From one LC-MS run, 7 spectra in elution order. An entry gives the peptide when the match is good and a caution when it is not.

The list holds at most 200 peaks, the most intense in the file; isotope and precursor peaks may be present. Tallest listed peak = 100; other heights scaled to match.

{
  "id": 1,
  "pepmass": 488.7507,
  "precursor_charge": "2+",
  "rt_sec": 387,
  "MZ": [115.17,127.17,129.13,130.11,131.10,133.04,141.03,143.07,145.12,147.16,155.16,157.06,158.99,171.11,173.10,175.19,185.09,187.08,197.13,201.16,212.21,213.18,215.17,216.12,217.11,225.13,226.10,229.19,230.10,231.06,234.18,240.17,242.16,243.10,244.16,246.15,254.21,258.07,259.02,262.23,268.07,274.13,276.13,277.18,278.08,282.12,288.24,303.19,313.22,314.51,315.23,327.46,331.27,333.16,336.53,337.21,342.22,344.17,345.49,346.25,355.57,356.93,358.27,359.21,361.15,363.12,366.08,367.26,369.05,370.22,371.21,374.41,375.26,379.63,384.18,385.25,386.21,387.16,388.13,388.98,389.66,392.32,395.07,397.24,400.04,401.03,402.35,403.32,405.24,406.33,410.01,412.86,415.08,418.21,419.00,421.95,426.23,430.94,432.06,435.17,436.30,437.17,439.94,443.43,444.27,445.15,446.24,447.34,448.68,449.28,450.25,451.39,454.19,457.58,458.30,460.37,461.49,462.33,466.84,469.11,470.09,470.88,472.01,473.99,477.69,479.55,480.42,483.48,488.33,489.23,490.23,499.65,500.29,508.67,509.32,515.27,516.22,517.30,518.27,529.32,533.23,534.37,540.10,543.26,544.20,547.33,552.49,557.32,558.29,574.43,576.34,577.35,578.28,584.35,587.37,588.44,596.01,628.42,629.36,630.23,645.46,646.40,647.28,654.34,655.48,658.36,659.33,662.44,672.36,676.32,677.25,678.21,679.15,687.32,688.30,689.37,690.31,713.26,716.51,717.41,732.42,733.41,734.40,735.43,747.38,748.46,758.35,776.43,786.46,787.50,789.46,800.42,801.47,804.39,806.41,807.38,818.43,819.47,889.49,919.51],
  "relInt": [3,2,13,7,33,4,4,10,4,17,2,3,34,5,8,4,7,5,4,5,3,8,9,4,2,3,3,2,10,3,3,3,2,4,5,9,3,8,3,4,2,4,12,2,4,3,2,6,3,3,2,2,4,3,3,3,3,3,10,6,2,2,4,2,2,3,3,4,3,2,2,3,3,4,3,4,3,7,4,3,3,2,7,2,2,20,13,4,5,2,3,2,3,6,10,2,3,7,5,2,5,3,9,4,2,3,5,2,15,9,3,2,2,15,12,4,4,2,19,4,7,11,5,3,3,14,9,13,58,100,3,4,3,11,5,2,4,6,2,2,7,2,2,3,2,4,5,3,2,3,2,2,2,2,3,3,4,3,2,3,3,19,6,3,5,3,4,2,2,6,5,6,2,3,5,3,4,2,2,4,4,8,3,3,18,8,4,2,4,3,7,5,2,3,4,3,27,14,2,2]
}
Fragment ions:
y1: 147.16
y2: 276.13
y3: 405.24
y4: 533.23
y5: 646.40
y6: 747.38
y7: 818.43
y8: 889.49
b2: 158.99
b3: 230.10
y1-H2O: 129.13
y3-H2O: 387.16
y4-H2O: 515.27
b2-H2O: 141.03
b5-H2O: 426.23
a2: 131.10
y2-H2O or y4-H2O^2: 258.07
precursor-H2O^2: 479.55
y4 M+1: 534.37
y5 M+1: 647.28
y6 M+1: 748.46
y7 M+1: 819.47
Plausible peptides: {"SAATLQQ(deam)EK": "98%"}
Modified residues: deamidation on Q7
Precursor neutral mass: 975.487 Da

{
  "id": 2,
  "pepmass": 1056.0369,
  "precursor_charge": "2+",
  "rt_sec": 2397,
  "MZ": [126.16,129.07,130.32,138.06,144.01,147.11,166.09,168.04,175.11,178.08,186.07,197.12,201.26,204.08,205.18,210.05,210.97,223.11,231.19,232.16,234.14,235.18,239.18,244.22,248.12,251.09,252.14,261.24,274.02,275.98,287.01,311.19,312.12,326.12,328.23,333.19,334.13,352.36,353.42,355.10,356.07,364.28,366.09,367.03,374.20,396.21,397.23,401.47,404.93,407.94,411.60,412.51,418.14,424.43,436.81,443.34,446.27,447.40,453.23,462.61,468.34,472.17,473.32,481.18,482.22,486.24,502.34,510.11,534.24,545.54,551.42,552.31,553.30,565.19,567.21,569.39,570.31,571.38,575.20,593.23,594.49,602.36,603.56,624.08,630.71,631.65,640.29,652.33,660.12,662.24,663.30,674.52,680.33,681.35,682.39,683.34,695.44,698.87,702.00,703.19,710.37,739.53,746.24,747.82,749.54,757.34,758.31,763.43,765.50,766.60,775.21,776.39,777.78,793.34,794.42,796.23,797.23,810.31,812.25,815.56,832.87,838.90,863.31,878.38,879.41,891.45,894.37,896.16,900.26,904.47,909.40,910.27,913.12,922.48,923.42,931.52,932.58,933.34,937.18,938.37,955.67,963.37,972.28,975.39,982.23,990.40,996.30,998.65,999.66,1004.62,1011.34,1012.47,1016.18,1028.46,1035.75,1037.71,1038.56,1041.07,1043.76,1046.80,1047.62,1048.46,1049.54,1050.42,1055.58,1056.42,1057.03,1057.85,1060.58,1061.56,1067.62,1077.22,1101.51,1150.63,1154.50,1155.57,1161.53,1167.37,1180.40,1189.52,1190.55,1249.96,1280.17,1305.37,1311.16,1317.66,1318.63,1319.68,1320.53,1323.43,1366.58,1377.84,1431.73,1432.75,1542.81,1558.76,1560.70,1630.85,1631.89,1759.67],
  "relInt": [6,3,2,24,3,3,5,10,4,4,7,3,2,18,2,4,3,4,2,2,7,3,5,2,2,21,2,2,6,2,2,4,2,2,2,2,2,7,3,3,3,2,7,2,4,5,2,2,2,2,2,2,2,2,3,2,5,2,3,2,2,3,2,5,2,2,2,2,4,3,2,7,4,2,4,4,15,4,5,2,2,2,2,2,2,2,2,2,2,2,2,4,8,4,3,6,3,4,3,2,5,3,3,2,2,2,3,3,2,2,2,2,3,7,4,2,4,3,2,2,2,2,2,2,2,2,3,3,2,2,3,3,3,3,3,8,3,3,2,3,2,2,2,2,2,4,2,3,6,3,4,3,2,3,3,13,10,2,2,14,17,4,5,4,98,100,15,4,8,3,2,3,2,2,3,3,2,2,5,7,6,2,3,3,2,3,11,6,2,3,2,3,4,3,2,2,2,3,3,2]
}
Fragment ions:
y1: 175.11
y2: 232.16
y3: 333.19
y4: 446.27
y6: 674.52
y9: 931.52
y10: 1060.58
y11: 1189.52
y12: 1318.63
y12^2: 660.12
y13: 1431.73
y15: 1630.85
y18^2: 999.66
b2: 251.09
b4: 481.18
b5: 552.31
b6: 680.33
b7: 793.34
b8: 922.48
b3-H2O: 334.13
b5-H2O: 534.24
b6-H2O: 662.24
b7-NH3: 776.39
b8-H2O: 904.47
a2: 223.11
a4: 453.23
a6: 652.33
a7: 765.50
precursor-H2O^2: 1046.80
y4 M+1: 447.40
b6 M+1: 681.35
y9 M+1: 932.58
y10 M+1: 1061.56
y11 M+1: 1190.55
y12 M+1: 1319.68
y13 M+1: 1432.75
y15 M+1: 1631.89
Plausible peptides: {"LHTEAQIQ(deam)EEGTVVELTGR": "95%"}
Modified residues: deamidation on Q8
Precursor neutral mass: 2110.059 Da

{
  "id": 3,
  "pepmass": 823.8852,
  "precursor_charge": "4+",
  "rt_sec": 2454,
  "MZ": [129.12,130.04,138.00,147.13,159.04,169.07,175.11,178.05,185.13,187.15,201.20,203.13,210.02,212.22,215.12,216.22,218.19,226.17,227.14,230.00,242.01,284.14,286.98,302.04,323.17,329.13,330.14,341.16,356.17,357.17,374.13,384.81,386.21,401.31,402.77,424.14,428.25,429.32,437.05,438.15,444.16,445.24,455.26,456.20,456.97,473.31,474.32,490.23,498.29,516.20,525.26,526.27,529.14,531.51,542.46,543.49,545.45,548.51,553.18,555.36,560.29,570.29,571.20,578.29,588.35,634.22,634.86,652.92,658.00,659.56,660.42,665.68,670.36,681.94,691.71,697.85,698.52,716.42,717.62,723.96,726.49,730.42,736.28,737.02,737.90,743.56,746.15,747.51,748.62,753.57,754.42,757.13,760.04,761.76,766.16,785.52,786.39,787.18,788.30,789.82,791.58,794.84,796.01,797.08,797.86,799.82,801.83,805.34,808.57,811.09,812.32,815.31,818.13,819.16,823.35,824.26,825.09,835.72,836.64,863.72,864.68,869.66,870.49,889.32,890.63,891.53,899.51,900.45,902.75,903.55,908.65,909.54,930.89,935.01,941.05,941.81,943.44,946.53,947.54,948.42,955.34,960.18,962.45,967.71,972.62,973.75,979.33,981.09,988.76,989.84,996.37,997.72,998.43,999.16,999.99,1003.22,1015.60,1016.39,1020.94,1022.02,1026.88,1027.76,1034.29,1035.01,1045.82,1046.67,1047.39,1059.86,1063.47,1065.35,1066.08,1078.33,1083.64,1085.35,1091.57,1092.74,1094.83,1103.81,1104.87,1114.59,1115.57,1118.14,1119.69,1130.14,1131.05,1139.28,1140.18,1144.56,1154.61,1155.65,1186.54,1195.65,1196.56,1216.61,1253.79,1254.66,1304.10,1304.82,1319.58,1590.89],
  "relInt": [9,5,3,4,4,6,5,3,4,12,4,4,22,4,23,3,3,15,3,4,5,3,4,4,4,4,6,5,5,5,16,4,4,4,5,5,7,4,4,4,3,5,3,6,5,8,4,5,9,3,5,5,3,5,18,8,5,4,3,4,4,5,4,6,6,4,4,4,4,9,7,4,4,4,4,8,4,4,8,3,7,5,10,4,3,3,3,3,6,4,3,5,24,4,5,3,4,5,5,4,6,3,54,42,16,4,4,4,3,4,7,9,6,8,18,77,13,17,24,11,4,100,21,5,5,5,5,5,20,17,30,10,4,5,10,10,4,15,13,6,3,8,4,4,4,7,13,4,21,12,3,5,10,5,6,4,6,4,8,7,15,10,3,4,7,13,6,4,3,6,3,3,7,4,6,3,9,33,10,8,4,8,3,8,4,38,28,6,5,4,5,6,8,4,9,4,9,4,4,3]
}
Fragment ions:
y1: 175.11
y5: 588.35
y10: 1216.61
y17^2: 1046.67
b8: 815.31
b11: 1114.59
b5-NH3: 542.46
immonium W: 159.04
b5-NH3 M+1: 543.49
b11 M+1: 1115.57
Plausible peptides: {"AARFLAANLDASIDPC(cam)QDFYSFAC(cam)GGWLR": "45%"}
Precursor neutral mass: 3291.512 Da

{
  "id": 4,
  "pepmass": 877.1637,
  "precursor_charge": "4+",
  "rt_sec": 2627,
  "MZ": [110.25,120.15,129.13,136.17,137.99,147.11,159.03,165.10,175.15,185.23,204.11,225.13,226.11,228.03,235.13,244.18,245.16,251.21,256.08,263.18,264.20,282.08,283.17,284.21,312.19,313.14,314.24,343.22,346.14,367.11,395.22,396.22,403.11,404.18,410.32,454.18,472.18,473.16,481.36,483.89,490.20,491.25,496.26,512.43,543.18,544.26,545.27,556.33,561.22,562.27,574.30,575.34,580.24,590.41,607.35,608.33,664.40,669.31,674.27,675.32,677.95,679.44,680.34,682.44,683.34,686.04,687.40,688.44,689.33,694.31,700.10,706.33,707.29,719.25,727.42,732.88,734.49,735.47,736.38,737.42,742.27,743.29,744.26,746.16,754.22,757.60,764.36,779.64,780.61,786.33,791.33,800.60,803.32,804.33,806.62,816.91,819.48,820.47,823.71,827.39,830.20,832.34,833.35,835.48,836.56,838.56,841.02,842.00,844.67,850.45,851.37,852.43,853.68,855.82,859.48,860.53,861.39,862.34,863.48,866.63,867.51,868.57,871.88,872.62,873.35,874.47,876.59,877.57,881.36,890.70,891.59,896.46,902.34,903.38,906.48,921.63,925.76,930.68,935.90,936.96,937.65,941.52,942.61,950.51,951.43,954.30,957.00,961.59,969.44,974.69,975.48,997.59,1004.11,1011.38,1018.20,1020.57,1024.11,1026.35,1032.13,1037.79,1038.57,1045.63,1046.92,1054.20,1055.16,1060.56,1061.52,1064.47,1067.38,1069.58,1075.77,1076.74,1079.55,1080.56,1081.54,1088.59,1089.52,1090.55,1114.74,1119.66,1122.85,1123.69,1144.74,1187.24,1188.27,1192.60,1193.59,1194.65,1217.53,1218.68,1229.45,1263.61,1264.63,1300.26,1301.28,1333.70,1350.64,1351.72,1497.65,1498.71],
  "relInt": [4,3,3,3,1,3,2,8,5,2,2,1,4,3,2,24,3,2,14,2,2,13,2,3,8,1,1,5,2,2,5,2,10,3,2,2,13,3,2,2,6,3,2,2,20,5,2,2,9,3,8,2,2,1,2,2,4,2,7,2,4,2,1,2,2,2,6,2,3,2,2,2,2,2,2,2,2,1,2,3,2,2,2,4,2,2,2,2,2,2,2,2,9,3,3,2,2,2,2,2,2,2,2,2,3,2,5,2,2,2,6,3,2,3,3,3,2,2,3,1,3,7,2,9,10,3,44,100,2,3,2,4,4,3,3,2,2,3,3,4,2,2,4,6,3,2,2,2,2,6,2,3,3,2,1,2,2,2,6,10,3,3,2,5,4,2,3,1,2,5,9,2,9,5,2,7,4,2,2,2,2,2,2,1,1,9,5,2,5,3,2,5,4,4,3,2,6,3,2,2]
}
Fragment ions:
y1: 175.15
y3: 404.18
y5: 574.30
y6: 687.40
y9: 1088.59
y10: 1217.53
y11^2: 677.95
y12^2: 706.33
y16^2: 936.96
y18^2: 1054.20
y20^2: 1187.24
y22^2: 1300.26
y27^3: 1037.79
b3: 282.08
b4: 395.22
b5: 496.26
b7: 682.44
b8: 819.48
b8^2: 410.32
b9: 906.48
b15^2: 816.91
b17^2: 930.68
y5-H2O: 556.33
b16^2 or y7: 873.35
precursor-H2O^4: 872.62
immonium F: 120.15
immonium W: 159.03
y5 M+1: 575.34
y6 M+1: 688.44
y9 M+1: 1089.52
y10 M+1: 1218.68
Plausible peptides: {"SGHLTSVHSPEEHSFINSFGHENTWIGLNDR isolated at M+1": "90%"}
Modified residues: none
Precursor neutral mass: 3504.626 Da (M+1 peak)

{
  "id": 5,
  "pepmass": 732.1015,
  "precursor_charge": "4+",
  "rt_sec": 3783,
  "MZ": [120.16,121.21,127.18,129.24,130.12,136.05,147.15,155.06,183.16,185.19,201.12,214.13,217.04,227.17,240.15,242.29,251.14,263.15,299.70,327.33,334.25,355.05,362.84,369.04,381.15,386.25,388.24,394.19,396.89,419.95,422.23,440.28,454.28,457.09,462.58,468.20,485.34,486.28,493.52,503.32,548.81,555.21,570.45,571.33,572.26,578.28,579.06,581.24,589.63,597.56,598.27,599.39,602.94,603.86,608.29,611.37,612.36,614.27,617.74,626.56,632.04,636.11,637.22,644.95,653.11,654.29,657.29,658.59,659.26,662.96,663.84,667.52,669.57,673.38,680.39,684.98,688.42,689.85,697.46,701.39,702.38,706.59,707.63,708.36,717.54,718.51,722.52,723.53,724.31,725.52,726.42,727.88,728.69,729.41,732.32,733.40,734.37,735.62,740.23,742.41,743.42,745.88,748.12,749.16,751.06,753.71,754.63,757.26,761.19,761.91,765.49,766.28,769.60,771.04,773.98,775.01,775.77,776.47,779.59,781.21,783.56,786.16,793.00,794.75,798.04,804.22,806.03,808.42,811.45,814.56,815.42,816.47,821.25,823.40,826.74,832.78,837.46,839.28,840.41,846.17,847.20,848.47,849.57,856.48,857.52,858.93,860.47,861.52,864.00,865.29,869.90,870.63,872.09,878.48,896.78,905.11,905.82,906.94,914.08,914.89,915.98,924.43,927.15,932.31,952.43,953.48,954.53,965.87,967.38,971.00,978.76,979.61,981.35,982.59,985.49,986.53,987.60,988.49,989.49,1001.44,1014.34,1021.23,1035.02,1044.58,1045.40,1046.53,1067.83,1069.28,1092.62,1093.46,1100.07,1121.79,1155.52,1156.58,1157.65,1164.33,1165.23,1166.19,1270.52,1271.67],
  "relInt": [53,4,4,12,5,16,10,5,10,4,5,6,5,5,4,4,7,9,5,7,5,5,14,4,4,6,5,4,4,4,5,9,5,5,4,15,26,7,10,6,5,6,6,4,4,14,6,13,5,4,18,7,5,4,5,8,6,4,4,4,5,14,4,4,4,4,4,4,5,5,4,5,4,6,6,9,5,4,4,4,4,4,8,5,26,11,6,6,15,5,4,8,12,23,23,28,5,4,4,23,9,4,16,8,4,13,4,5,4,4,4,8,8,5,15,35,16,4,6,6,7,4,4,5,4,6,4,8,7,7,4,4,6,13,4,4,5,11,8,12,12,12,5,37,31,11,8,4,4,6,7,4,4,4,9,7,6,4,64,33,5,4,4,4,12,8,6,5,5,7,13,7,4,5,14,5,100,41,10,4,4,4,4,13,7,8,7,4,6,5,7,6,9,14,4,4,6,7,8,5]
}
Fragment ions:
y1: 147.15
y4: 503.32
y7: 848.47
y8: 985.49
y8^2: 493.52
y10: 1155.52
y10^2: 578.28
y11^2: 636.11
y12^2: 717.54
y13^2: 775.01
y14^2: 856.48
y15^2: 914.08
y16^2: 987.60
y18^3: 728.69
b4: 386.25
b6: 598.27
b8: 742.41
b9: 839.28
b10: 952.43
b5-NH3: 468.20
b6-NH3: 581.24
b8-H2O: 724.31
y4-H2O or b5: 485.34
precursor-H2O^4: 727.88
immonium F: 120.16
immonium Y: 136.05
b6 M+1: 599.39
b8 M+1: 743.42
b9 M+1: 840.41
y7 M+1: 849.57
b10 M+1: 953.48
y8 M+1: 986.53
Plausible peptides: {"N(deam)GVNVISGPIFDYDYDGLHDTEDKIK": "65%", "NGVN(deam)VISGPIFDYDYDGLHDTEDKIK": "35%"}
The site of the modification is ambiguous.
Precursor neutral mass: 2924.377 Da

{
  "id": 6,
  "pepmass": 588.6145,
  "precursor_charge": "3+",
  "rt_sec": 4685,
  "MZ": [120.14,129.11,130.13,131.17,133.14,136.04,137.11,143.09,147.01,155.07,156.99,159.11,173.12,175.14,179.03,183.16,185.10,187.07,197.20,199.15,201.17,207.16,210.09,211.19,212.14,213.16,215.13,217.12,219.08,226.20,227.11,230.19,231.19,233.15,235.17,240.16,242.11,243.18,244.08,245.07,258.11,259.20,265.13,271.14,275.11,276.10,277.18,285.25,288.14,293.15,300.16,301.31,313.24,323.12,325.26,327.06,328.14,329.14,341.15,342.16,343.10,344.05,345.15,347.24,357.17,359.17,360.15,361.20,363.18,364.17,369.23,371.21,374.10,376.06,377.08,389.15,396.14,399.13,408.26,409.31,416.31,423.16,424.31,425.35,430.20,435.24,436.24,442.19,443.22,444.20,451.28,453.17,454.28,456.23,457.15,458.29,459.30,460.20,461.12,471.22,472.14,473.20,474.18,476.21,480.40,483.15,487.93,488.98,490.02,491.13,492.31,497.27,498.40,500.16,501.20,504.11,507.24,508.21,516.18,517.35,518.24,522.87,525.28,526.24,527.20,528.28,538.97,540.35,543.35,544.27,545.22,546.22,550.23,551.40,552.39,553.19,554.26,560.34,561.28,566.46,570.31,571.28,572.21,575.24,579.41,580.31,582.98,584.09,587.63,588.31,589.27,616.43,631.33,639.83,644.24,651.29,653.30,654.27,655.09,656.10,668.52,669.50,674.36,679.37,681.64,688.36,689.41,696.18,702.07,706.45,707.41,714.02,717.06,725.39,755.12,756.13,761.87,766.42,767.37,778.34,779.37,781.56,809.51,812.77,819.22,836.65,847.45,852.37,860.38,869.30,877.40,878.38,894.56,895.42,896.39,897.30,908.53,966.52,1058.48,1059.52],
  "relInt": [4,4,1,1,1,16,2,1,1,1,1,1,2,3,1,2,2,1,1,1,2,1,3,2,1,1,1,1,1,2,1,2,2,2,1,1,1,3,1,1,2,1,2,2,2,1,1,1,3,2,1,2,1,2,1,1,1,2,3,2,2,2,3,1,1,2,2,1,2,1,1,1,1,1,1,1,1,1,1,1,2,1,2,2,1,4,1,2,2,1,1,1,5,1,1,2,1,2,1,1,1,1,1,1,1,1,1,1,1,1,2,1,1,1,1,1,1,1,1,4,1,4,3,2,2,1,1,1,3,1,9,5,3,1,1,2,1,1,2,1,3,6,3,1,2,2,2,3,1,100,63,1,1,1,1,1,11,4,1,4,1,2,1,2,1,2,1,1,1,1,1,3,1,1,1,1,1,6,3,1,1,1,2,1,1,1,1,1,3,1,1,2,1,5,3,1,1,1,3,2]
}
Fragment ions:
y1: 175.14
y2: 288.14
y4: 550.23
y5: 653.30
y6: 766.42
y7: 895.42
y8: 1058.48
b2: 201.17
b3: 258.11
b4: 359.17
b6: 543.35
b7: 706.45
b8: 869.30
b4-H2O: 341.15
a2: 173.12
immonium F: 120.14
immonium Y: 136.04
y4 M+1: 551.40
y5 M+1: 654.27
y6 M+1: 767.37
y7 M+1: 896.39
y8 M+1: 1059.52
Plausible peptides: {"EAGTLAYYEICDFLR": "99%"}
Modified residues: none
Precursor neutral mass: 1762.822 Da

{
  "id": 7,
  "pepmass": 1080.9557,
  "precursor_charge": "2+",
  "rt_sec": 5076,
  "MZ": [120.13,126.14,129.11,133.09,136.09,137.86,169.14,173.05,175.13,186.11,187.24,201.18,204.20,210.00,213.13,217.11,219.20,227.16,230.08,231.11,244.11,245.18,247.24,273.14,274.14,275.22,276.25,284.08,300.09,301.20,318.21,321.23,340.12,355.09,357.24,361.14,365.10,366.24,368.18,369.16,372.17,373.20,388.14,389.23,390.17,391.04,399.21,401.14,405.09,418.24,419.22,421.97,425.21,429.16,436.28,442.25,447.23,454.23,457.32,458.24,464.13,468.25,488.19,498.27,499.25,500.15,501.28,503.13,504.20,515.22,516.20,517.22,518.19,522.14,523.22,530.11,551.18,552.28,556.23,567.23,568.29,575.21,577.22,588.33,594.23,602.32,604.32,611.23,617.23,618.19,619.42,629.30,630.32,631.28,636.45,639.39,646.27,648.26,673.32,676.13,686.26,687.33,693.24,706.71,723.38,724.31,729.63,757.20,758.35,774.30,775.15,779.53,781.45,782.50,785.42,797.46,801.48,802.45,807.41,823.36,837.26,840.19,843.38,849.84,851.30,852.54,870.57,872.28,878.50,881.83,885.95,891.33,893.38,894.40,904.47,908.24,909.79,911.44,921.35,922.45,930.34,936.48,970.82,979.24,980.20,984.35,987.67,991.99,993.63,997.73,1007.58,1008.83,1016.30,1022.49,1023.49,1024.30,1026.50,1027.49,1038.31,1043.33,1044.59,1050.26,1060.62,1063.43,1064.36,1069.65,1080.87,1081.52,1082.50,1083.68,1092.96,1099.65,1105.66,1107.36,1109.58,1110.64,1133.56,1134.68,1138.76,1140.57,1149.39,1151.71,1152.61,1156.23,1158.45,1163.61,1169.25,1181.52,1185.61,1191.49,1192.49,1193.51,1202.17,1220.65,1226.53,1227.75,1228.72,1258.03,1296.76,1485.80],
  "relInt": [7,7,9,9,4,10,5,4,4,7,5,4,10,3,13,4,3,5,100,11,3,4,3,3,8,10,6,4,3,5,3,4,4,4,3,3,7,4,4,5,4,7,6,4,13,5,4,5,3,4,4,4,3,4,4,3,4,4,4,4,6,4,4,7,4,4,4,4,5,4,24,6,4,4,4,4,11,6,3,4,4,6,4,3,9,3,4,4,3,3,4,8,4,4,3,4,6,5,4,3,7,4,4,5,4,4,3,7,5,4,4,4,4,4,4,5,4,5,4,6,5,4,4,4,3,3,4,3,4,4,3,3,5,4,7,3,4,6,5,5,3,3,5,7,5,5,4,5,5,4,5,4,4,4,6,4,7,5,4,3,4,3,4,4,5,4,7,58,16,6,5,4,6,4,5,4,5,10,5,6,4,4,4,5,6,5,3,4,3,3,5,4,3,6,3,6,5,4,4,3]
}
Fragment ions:
y1: 133.09
y2: 230.08
y4: 447.23
y5: 594.23
y6: 693.24
b3: 418.24
b5: 646.27
b8: 921.35
b9: 1022.49
y2-NH3: 213.13
b3-NH3: 401.14
b4-H2O: 515.22
b4-NH3: 516.20
b5-NH3: 629.30
b6-NH3: 686.26
y3 or a3: 390.17
immonium F: 120.13
b4-NH3 M+1: 517.22
b5-NH3 M+1: 630.32
b6-NH3 M+1: 687.33
Plausible peptides: {"QC(cam)Q(deam)DLGAFTESMVVFGC(cam)PN": "70%", "Q(deam)C(cam)QDLGAFTESMVVFGC(cam)PN": "30%"}
The site of the modification is ambiguous.
Precursor neutral mass: 2159.897 Da

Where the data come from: Sample: Homo sapiens. The sample: material: cerebrospinal fluid; clinical group: non-pregnant. Cleaved with trypsin. Precursors were fragmented using HCD; instrument: Orbitrap Fusion Lumos. MS2 resolution: low (0.5 m/z tolerance).